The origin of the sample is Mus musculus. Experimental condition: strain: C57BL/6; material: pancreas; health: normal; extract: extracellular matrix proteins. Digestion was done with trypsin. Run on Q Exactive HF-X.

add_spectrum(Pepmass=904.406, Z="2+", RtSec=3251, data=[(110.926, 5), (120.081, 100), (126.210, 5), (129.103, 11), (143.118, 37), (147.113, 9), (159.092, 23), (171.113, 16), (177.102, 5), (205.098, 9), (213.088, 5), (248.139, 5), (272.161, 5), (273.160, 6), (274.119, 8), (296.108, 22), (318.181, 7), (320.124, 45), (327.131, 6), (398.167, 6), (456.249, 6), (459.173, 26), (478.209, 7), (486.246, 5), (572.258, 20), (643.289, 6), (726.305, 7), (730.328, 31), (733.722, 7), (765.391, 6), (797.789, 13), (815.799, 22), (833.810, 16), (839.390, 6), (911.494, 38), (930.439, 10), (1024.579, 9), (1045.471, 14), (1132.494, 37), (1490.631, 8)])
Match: GIFGDWSDSISALYC[Methylthio]K
Confidence: 0.99
Modifications: methylthio (MMTS) blocking on C15
Calculated monoisotopic mass: 1806.7957 Da
Bond coverage: 11 of 15
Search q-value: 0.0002
Organism: Mus musculus
Precursor neutral mass: 1806.797 Da
Marked peaks: 120.08: immonium F; 320.12: int(FGD); 143.12: a2; 1132.49: y10; 730.33: y6; 459.17: y3; 159.09: immonium W; 296.11: y2; 572.26: y4; 171.11: b2; 1045.47: y9; 129.10: y1-18; 930.44: y8; 205.10: int(FG); 147.11: y1; 1490.63: y13; 274.12: int(WS); 318.18: b3; 643.29: y5; 272.16: int(ISA); 177.10: int(FG-28)